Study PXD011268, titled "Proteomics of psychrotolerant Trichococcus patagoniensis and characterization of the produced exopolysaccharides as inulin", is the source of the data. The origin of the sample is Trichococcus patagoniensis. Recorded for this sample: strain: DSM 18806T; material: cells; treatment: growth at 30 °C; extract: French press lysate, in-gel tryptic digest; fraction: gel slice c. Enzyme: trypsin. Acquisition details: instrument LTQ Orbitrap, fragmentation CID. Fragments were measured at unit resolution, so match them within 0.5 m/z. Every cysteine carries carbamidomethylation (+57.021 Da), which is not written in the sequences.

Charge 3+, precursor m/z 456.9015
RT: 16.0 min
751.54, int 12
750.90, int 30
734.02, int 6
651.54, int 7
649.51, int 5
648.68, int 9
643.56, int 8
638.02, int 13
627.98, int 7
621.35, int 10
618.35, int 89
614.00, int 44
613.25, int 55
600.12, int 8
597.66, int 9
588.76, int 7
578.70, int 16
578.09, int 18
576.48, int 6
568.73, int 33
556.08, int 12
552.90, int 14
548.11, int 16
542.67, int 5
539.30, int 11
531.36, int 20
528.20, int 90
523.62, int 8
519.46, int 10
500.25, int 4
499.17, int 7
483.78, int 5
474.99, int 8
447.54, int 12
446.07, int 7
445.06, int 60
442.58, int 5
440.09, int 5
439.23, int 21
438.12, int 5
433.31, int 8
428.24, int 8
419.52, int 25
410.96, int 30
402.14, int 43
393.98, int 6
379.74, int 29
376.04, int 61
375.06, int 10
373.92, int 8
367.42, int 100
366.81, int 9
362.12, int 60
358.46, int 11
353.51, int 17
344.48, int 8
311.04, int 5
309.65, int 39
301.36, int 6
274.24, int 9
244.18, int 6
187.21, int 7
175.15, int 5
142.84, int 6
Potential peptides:
- TLHDNGLSEQVR [0.99]
Mass error: +2.4 ppm
Share of listed intensity explained: 28%
Cleavages seen: 6 of 11
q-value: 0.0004
Source protein: ATP phosphoribosyltransferase (hisG, A0A2T5IDA8)
Residues: 157-168
Organism: Trichococcus patagoniensis
Neutral mass: 1367.683 Da
Order taken from the database: T1-L2, H3-L7
Interpreted peaks: y1+ = 175.15, y2+ = 274.24, y3+ = 402.14, y4+ = 531.36, y5+ = 618.35, y5++ = 309.65, y10++ = 578.09, b7++ = 376.04, b10++ = 548.11, b11++ = 597.66, b10-H2O++ = 539.30, a2+ = 187.21, a4+ = 439.23